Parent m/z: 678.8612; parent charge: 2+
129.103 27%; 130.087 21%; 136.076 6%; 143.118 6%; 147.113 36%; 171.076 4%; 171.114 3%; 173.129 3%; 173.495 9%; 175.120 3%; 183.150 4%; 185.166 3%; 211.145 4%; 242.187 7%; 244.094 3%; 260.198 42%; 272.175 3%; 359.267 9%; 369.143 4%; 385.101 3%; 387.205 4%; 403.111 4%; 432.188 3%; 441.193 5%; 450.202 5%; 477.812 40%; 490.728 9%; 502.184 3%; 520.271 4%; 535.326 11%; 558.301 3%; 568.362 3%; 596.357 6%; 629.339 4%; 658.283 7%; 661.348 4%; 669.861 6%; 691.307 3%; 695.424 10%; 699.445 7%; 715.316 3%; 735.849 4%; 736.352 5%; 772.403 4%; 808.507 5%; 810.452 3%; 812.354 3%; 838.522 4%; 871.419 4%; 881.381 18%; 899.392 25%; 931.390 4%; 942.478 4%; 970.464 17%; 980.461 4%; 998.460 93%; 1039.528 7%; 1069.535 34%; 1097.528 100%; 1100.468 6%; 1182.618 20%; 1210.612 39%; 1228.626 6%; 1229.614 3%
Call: (fo)-SGDDVRGPSVVLK
ID confidence: 0.55
Other candidates: S(fo)GDDVRGPSVVLK (0.25)
Assignments (top candidate):
  147.113 y1
  260.198 y2
  359.267 y3
  699.445 y7
  477.812 y9++
  535.326 y10++
  403.111 b4
  502.184 b5
  658.283 b6
  812.354 b8
  899.392 b9
  450.202 b9++
  998.460 b10
  1097.528 b11
  1210.612 b12
  129.103 y1-H2O
  130.087 y1-NH3
  242.187 y2-H2O
  838.522 y8-NH3
  385.101 b4-H2O
  881.381 b9-H2O
  441.193 b9-H2O++
  490.728 b10-H2O++
  970.464 a10
  1069.535 a11
  1182.618 a12
  669.861 parent-H2O++

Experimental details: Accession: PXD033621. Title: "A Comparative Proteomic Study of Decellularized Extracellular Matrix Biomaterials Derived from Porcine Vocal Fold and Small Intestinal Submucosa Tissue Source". Sample: Sus scrofa. The sample: material: vocal fold; treatment: decellularized. The digestion used trypsin. The mass spectrometer was Orbitrap Fusion.